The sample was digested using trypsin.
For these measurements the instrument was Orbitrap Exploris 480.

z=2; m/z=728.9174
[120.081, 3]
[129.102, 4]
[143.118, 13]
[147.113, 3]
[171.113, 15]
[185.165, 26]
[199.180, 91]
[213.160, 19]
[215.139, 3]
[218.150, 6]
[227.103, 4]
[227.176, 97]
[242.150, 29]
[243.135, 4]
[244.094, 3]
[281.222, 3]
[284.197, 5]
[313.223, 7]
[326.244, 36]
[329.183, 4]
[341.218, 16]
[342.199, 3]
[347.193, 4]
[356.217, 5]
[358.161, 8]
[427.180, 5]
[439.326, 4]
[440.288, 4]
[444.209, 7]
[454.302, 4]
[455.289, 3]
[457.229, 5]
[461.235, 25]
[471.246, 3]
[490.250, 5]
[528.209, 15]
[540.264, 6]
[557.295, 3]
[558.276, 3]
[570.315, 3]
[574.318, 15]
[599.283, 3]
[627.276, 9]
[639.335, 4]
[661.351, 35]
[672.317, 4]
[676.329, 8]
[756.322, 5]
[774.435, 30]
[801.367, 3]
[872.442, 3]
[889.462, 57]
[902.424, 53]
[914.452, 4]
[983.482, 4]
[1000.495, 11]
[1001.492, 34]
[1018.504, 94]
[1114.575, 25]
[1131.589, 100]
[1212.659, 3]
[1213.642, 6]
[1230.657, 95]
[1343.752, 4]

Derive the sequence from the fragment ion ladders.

A neutral mass of 1455.820 Da follows from the precursor at m/z 728.9174 with charge 2+.

y ladder from the C-terminus, baseline water + proton = 19.018:
y1 147.113: +128.095 = K
y2 218.150: +71.037 = A
y3 347.193: +129.043 = E
y4 461.235: +114.042 = N
y5 574.318: +113.083 = L/I
y6 661.351: +87.033 = S
y7 774.435: +113.084 = L/I
y8 889.462: +115.027 = D
y9 1018.504: +129.042 = E
y10 1131.589: +113.085 = L/I
y11 1230.657: +99.068 = V
y12 1343.752: +113.095 = L/I
How far from the last y ion to MH+? 113.08 = L/I

The b ions, taken from the N-terminus, build up from a proton (1.007):
b2 227.176: +226.169 = a mass that would fit L/I + L/I
b3 326.244: +99.068 = V
b4 439.326: +113.082 = L/I

The spectrum matches LIVLEDLSLNEAK, whose calculated mass is 1455.818 Da. The steps do not tell L from I, so the letters chosen there are not shown by the ladders.

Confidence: 99%
Peak identities: 129.102 = y1-H2O, 147.113 = y1, 185.165 = int(IV-CO), 199.180 = a2, 213.160 = int(IV), 215.139 = int(LE-CO), 218.150 = y2, 227.176 = b2, 243.135 = int(LE), 244.094 = int(NE), 326.244 = b3, 329.183 = y3-H2O, 347.193 = y3, 358.161 = int(LED), 439.326 = b4, 444.209 = y4-NH3, 455.289 = int(IVLE), 457.229 = int(VLED), 461.235 = y4, 471.246 = int(LEDL), 557.295 = y5-NH3, 574.318 = y5, 661.351 = y6, 774.435 = y7, 872.442 = y8-NH3, 889.462 = y8, 1000.495 = y9-H2O, 1018.504 = y9, 1131.589 = y10, 1230.657 = y11, 1343.752 = y12
Likely interfering peptide: GIAVIVPEWDVEK (2+), giving 171.113 = b2, 242.150 = b3, 341.218 = b4, 454.302 = b5, 490.250 = y4, 676.329 = y5, 902.424 = y7, 1001.492 = y8, 1114.575 = y9, 1213.642 = y10